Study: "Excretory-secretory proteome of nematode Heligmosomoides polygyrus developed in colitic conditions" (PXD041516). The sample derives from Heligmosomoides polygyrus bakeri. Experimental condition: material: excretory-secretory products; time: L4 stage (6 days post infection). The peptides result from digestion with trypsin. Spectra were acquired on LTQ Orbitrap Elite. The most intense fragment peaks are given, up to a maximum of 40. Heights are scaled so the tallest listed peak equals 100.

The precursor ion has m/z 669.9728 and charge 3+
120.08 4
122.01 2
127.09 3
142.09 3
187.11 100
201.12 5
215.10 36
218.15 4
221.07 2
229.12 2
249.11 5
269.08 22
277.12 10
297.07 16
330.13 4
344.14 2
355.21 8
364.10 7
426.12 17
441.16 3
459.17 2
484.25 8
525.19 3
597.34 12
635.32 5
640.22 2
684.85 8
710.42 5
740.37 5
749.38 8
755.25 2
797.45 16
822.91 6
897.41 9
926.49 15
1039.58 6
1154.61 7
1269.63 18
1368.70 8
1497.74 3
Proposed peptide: DVC[Methylthio]FEVDDLESIIEHAK, probability 0.99
Mods: methylthio (MMTS) blocking on C3
Theoretical neutral mass: 2006.8965 Da
Explained intensity: 93%
Bond coverage: 14 of 16
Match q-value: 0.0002
Protein's organism: Heligmosomoides polygyrus
Precursor neutral mass: 2006.897 Da
Order taken from the database: D1-V2, A16-K17
Assigned peaks: 187.11: a2 | 215.10: b2 | 269.08: internal C[Methylthio]F-CO | 1269.63: y11 | 426.12: internal C[Methylthio]FE | 797.45: y7 | 297.07: internal C[Methylthio]F | 926.49: y8 | 597.34: y5 | 277.12: internal FE | 897.41: y15^2 | 484.25: y4 | 355.21: y3 | 749.38: y13^2 | 684.85: y12^2 | 1368.70: y12 | 364.10: b3 | 1154.61: y10 | 822.91: y14^2 | 1039.58: y9 | 201.12: y2-NH3 | 635.32: y11^2 | 740.37: y13-H2O^2 | 710.42: y6 | 120.08: Imm-F | 218.15: y2 | 1497.74: y13 | 640.22: b5 | 344.14: internal EVD | 459.17: internal EVDD | 229.12: internal EV